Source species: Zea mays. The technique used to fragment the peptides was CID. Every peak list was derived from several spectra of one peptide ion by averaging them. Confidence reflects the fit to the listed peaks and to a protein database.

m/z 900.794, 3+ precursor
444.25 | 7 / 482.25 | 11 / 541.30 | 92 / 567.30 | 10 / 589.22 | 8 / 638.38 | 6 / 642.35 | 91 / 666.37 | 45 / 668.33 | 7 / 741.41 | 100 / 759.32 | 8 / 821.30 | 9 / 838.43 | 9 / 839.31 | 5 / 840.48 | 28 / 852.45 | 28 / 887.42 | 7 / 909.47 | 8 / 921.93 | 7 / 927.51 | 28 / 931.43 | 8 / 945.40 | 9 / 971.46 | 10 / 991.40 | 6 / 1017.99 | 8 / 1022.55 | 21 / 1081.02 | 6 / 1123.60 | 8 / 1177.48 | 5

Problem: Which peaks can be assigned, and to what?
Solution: 444.25 = y4 | 541.30 = y5 | 642.35 = y6 | 741.41 = y7 | 840.48 = y8 | 927.51 = y9 | 1017.99 = y18^2 | 567.30 = b6 | 666.37 = b7 | 852.45 = b8 | 909.47 = b9 | 1022.55 = b10 | 1123.60 = b11 | 638.38 = a7 | 482.25 = PGDLV internal | 668.33 = PGDLVW internal

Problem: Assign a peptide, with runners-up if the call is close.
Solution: LAPGDLVWGITGWEDYSVVTPPATR
Match probability: 99%
Other candidates: -

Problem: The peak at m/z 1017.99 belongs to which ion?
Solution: That peak, m/z 1017.99, is y18^2: the last 18 residues (WGITGWEDYSVVTPPATR), charge 2+.

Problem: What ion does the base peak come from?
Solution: Ion y7 is the peak at m/z 741.41: the last 7 residues (VTPPATR), charge 1+.

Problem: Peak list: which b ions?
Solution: b6, b7, b8, b9, b10 and b11.